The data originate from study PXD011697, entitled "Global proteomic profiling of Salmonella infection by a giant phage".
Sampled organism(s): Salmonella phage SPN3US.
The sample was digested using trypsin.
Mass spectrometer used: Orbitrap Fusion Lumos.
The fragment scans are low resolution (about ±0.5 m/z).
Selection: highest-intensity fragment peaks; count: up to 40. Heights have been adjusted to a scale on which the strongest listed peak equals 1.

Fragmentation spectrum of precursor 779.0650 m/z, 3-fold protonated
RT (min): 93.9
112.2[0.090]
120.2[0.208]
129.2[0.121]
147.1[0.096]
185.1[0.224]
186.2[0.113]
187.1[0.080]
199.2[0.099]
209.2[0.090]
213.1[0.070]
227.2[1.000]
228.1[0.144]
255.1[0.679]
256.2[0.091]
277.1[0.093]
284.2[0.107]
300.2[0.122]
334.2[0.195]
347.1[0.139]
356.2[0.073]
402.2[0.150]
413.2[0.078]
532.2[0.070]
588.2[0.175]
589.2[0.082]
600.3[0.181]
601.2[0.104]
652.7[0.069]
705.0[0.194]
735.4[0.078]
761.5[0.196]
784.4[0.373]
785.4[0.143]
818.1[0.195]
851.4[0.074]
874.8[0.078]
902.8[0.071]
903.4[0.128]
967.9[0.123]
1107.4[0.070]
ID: [+26.0157]-DLFEGLLISDVEGHPSPGVAEK
Assignment confidence: 0.85
Other possibilities: none
PTMs: an acetaldehyde adduct on the N-terminus
Calculated monoisotopic mass: 2334.1743 Da
Intensity explained: 67%
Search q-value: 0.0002
Precursor neutral mass: 2334.173 Da
Marked peaks: 147.1 -> y1 | 347.1 -> y3 | 600.3 -> y6 | 784.4 -> y8 | 1107.4 -> y11 | 705.0 -> y14 2+ | 761.5 -> y15 2+ | 818.1 -> y16 2+ | 874.8 -> y17 2+ | 967.9 -> y19 2+ | 255.1 -> b2 | 402.2 -> b3 | 588.2 -> b5 | 129.2 -> y1-H2O | 227.2 -> a2 | 903.4 -> y18 2+ or y9-H2O | 120.2 -> Imm-F | 589.2 -> b5 13C | 785.4 -> y8 13C